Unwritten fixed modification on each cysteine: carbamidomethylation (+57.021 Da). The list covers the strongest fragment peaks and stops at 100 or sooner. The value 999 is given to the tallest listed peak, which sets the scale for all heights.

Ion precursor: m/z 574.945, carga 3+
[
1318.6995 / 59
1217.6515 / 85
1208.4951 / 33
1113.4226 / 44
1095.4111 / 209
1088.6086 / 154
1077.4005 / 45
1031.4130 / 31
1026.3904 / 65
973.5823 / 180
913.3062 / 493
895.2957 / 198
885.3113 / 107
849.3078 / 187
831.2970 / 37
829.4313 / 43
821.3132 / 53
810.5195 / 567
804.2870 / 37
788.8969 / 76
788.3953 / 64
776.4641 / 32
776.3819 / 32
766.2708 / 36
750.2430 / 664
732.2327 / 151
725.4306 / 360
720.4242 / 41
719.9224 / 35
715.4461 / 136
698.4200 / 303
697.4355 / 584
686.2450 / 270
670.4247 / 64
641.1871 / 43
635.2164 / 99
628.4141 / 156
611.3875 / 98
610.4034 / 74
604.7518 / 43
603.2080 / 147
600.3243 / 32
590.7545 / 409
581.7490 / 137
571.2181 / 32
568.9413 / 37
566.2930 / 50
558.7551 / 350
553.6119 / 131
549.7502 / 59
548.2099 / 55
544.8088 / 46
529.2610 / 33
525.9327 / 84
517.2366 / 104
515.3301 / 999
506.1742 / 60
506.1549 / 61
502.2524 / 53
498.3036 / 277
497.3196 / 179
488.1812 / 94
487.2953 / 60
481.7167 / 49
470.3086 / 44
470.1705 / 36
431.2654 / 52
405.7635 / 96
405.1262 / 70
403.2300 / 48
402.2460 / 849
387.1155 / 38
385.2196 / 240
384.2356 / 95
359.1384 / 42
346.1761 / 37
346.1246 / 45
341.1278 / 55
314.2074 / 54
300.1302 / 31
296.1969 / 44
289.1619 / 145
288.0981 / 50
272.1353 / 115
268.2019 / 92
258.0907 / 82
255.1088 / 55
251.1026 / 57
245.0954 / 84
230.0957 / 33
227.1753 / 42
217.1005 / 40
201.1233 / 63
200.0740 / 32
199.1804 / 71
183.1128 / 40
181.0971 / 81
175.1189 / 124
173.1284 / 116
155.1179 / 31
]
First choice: M[+15.9949]PCTEDYLS[-18.0106]LILNR
ID confidence: very likely
Elemental formula: C74H119N19O24S2
Monoisotopic mass: 1721.8117 Da
Share of listed intensity explained: 73%
Taxon: Bos taurus
Observed mass: 1721.813 Da
Peak labels:
515.33: y4
402.25: y3
750.24: b6
697.44: y6
810.52: y7
913.31: b7
498.30: y4-NH3
686.25: b6-CH4SO
385.22: y3-NH3
1095.41: b9
895.30: b7-H2O
849.31: b7-CH4SO
973.58: y8
497.32: y4-H2O
628.41: y5
1088.61: y9
732.23: b6-H2O
603.21: internal PCTED
289.16: y2
553.61: p-CH4SO^3
175.12: y1
272.14: y2-NH3
885.31: a7
635.22: b5
611.39: y5-NH3
405.76: y7^2
384.24: y3-H2O
488.18: internal PCTE
1217.65: y10
245.10: b2
525.93: y13^3
258.09: internal PC
181.10: b2-CH4SO
788.90: y13^2 13C
199.18: internal LI-CO
405.13: b3
1026.39: b8
788.40: y13^2
506.15: internal CTED
487.30: y8^2
506.17: b4
1318.70: y11
341.13: b3-CH4SO
544.81: y9^2
1077.40: b9-H2O
346.12: internal TED
296.20: internal LS[-18.0106]L
227.18: internal LI
359.14: internal PCT
217.10: a2
183.11: internal LS[-18.0106]
387.12: b3-H2O
346.18: internal YLS[-18.0106]
568.94: p-H2O^3
766.27: internal PCTEDY
1208.50: b10
230.10: internal PC-CO
571.22: b5-CH4SO
600.32: y10-H2O^2
155.12: internal LS[-18.0106]-CO
1031.41: b9-CH4SO

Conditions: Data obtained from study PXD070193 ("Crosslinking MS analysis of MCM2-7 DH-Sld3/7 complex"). Sample origin: Saccharomyces cerevisiae. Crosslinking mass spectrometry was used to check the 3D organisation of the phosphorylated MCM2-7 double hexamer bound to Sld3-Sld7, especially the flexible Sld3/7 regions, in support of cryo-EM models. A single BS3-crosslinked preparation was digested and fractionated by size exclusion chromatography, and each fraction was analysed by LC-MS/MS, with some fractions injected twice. Digestion of the proteins employed trypsin. Mass spectrometer used: Orbitrap Fusion Lumos.